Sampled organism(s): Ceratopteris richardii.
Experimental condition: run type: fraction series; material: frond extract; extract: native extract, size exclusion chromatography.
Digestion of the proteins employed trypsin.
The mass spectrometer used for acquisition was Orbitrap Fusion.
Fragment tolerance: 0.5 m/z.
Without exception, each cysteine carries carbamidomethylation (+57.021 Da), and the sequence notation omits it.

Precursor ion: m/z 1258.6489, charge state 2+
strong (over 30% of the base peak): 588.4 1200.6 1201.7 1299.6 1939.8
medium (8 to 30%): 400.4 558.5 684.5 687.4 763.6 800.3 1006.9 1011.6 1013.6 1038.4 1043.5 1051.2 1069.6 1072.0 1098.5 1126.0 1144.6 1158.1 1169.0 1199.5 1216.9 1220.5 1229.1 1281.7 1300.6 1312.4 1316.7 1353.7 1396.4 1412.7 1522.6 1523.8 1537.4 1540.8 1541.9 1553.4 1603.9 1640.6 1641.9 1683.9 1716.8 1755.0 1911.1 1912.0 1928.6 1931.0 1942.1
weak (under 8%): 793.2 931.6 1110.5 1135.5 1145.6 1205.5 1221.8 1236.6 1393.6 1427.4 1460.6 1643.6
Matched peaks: 588.4 -> y5 | 687.4 -> y6 +V | 800.3 -> y7 +L | 1200.6 -> y11 | 1299.6 -> y12 +V | 1412.7 -> y13 +I | 1540.8 -> y14 +Q | 1939.8 -> y18 | 1316.7 -> b12 | 1716.8 -> b16 | 1281.7 -> y12-H2O | 1523.8 -> y14-NH3 | 1199.5 -> b11-H2O | 1911.1 -> b18-H2O | 1912.0 -> b18-NH3 | 1460.6 -> a14 | 1201.7 -> y11 13C | 1300.6 -> y12 13C | 1541.9 -> y14 13C
ID: FTSQIGENVQIVGDDLLVTNPTR (very likely)
Modified residues: none | Theoretical neutral mass: 2515.2918 Da | Mass error: -3.4 ppm | Bonds covered: 8 of 22 | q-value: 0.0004 | Organism: Ceratopteris richardii | Measured neutral mass: 2515.283 Da | Order not shown by the fragments: F1-I5, G6-V9, G13-L16, T19-R23